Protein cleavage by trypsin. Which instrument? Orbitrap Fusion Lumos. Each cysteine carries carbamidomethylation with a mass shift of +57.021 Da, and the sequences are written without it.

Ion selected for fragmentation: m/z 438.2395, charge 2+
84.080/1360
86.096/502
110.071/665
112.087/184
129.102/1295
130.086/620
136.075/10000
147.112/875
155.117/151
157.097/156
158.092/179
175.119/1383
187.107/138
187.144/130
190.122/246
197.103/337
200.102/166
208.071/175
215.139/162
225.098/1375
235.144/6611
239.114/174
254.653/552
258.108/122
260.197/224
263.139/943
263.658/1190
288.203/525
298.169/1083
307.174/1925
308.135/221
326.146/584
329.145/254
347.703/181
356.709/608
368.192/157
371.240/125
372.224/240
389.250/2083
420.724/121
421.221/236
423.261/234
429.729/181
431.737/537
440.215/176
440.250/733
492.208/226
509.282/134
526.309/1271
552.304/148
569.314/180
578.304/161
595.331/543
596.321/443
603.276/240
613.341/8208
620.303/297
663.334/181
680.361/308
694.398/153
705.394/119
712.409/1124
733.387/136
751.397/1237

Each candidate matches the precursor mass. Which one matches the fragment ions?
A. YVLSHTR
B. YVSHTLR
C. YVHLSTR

Option B, YVSHTLR.

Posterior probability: 99%
Peak identities: imm. L/I = 86.096; imm. H = 110.071; imm. R-NH3 = 112.087; imm. Y = 136.075; y1-NH3 = 158.092; y1 = 175.119; VS internal = 187.107; TL-CO internal = 187.144; SH-CO internal = 197.103; TL internal = 215.139; SH internal = 225.098; a2 = 235.144; HT internal = 239.114; y4-H2O(2+) = 254.653; b2 = 263.139; y4(2+) = 263.658; y2 = 288.203; y5-H2O(2+) = 298.169; y5(2+) = 307.174; SHT-H2O internal = 308.135; SHT internal = 326.146; y6-H2O(2+) = 347.703; y6(2+) = 356.709; y3-H2O = 371.240; y3-NH3 = 372.224; y3 = 389.250; p-NH3(2+) = 429.729; y4-NH3 = 509.282; y4 = 526.309; y5-H2O = 595.331; y5 = 613.341; y6-H2O = 694.398; y6 = 712.409